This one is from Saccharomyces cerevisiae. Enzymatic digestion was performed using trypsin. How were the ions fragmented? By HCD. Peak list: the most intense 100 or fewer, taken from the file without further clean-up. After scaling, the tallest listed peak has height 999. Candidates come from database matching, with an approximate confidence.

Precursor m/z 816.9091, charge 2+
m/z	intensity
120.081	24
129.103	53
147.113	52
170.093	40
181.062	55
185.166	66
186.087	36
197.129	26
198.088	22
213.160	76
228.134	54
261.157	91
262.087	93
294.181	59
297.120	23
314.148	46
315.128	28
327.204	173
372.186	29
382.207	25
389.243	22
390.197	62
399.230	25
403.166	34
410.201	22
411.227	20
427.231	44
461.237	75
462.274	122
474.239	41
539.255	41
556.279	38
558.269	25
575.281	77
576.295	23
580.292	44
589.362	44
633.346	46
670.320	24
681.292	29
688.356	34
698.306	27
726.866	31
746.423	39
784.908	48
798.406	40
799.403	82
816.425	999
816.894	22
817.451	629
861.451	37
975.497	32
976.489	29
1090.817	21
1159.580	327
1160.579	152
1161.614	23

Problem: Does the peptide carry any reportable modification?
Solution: Yes - oxidation on M4.

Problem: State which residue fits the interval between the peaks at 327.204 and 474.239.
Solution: Gap of 147.035 observed, consistent with residue mass 147.035 for methionine (M) with oxidation.

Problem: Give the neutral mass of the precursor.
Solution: In daltons, 1631.804, from (m/z − 1.00728) × 2.

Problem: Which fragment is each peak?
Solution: 147.113 is y1, 294.181 is y2, 462.274 is y4, 633.346 is y6, 746.423 is y7, 861.451 is y8, 975.497 is y9, 1159.580 is y11, 580.292 is y11++, 213.160 is b2, 327.204 is b3, 474.239 is b4, 129.103 is y1-H2O, 185.166 is a2, 784.908 is precursor-CH4SO++, 228.134 is int LN, 262.087 is int NM[Oxidation], 382.207 is int LGNP, 120.081 is imm. F, 1160.579 is y11 iso1

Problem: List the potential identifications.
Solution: VLNM[Oxidation]PSNDLGNPAFK
Match confidence: near certain